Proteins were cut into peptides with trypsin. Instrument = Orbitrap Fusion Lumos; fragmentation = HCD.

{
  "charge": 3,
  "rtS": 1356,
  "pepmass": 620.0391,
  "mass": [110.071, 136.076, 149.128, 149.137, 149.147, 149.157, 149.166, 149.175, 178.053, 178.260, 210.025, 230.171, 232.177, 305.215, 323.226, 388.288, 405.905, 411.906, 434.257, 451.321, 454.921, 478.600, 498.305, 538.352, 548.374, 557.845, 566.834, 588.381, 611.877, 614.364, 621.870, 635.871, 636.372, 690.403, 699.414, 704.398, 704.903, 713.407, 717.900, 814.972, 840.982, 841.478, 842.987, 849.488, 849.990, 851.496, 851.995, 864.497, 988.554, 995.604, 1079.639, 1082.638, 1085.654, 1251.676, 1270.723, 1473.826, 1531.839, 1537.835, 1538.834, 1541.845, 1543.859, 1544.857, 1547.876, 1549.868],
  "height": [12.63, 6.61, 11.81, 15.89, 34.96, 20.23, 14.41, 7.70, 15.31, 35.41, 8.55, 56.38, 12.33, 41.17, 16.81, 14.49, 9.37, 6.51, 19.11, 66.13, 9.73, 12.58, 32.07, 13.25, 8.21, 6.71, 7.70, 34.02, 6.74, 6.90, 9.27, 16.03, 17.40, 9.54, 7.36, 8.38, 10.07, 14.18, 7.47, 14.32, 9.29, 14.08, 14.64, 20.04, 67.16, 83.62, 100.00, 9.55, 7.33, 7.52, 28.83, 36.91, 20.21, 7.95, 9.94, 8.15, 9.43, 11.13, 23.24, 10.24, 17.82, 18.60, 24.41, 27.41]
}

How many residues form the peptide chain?
Peptide length = 7 residues.

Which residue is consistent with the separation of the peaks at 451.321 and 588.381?
For a gap of 137.060, the match is histidine (H), with residue mass 137.059.

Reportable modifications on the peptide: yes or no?
Yes, it bears a TMTpro tag on the N-terminus, a TMTpro tag on K2 and a TMTpro tag on K7.

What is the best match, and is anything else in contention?
[TMTpro]-EK[TMTpro]EFQHK[TMTpro]
Assignment confidence: probable
Other possibilities: none

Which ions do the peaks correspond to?
H immonium 110.071, cleaved tag 305.215, b1 434.257, y1 451.321, b3(2+) 498.305, y2 588.381, parent-17(3+) 614.364, b5(2+) 635.871, b5(2+) 13C 636.372, y3-17 699.414, b6(2+) 704.398, b6(2+) 13C 704.903, b3 995.604, b5 1270.723

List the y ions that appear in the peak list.
y1 and y2.

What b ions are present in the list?
b1, b3, b5 and b6.

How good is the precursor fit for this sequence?
We calculate m/z 620.0383, so the error is +1.3 ppm.

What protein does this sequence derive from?
Leucine-rich repeat-containing protein 39 (Lrrc39, Q8BGI7), residues 32 to 38.